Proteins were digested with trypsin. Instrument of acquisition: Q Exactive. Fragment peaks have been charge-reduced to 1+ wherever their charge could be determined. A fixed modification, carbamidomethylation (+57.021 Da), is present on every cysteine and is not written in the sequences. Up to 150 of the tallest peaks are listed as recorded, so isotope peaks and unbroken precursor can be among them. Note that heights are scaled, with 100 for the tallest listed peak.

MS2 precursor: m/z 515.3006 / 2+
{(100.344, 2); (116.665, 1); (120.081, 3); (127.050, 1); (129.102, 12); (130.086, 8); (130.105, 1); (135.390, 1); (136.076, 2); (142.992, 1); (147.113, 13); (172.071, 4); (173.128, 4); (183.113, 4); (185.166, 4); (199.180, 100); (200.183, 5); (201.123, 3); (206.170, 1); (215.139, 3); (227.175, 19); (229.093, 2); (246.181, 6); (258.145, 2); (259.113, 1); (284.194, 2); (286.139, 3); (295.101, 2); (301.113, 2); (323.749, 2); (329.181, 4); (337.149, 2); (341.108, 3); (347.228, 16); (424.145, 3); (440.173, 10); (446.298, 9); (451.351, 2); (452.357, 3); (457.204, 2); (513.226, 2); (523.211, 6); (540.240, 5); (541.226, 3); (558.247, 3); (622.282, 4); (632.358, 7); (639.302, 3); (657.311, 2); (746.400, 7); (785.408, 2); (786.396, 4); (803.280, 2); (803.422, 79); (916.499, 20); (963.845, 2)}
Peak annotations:
y1-H2O: 129.102
y1-NH3: 130.086
y1-H2O isotope: 130.105
y1: 147.113
int GN: 172.071
int VT-CO: 173.128
int VT-H2O: 183.113
a2: 199.180
a2 isotope: 200.183
int VT: 201.123
b2: 227.175
int GNG: 229.093
y2: 246.181
b3: 284.194
int GEV: 286.139
int NGE: 301.113
y3: 347.228
y4: 446.298
y6: 632.358
y7: 746.400
y8-H2O: 785.408
y8-NH3: 786.396
y8: 803.422
y9: 916.499
Proposed sequence: ILGNGEVTVK
How sure: 0.99
Modifications: none
Elemental formula: C45H80N12O15
Monoisotopic mass: 1028.5866 Da
Mass error: +0.0 ppm
Explained intensity: 79%
Cleavages seen: 8 of 9
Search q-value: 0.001
Stretches of unproven order: G5-E6